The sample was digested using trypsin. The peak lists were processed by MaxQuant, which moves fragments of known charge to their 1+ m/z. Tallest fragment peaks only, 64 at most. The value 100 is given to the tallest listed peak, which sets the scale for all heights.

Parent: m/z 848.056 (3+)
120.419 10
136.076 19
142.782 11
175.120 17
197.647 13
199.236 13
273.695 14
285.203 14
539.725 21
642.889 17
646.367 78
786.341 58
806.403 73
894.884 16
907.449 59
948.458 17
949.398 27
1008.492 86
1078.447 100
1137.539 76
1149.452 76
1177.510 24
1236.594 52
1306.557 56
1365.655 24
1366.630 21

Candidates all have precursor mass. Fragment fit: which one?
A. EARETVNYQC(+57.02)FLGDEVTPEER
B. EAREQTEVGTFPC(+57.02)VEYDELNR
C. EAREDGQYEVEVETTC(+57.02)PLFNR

Candidate C.

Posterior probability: 99%
Fragment annotation: 175.120 -> y1, 646.367 -> y5, 806.403 -> y6, 907.449 -> y7, 1008.492 -> y8, 1137.539 -> y9, 1236.594 -> y10, 1365.655 -> y11, 786.341 -> b7, 949.398 -> b8, 1078.447 -> b9, 539.725 -> b9^2, 1177.510 -> b10, 1306.557 -> b11, 136.076 -> immonium Y